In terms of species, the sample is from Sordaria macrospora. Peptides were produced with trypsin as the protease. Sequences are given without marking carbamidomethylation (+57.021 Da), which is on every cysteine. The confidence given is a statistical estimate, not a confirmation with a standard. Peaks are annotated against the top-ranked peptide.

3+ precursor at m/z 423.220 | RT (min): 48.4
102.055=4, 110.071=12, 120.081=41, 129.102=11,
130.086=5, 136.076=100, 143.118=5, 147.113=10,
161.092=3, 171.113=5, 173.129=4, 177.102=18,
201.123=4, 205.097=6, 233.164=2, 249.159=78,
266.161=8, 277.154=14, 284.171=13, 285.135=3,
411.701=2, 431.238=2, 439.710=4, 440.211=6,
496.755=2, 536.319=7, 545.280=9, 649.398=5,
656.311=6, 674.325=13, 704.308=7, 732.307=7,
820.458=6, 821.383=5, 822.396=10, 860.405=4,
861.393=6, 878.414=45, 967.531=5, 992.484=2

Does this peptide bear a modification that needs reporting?
Nope.

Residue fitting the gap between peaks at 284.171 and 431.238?
The residue mass of phenylalanine (F) is 147.068, which matches the gap of 147.067.

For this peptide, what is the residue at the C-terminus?
It is lysine (K).

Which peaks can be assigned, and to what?
y1 +K 147.113
y2 +H 284.171
y3 +F 431.238
y4 +N 545.280
y5 +E 674.325
y7 +GF 878.414
y7^2+ 439.710
b2 +LY 277.154
y1-18 129.102
y1-17 130.086
y2-18 266.161
y5-18 656.311
y7-18 860.405
y7-17 861.393
a2 249.159
int. IG-28 143.118
int. IG 171.113
int. GF-28 177.102
int. GF 205.097
int. FH 285.135
immonium E 102.055
immonium H 110.071
immonium F 120.081
immonium Y 136.076

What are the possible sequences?
LYIGFENFHK
Certainty: 99%

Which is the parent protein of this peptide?
Glucose-6-phosphate isomerase (SMACR_00816, A0A8S9A3C7), residues 298 to 307.

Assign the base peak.
It is immonium Y at m/z 136.076: the immonium ion of tyrosine.

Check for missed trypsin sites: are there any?
Missed cleavages: none.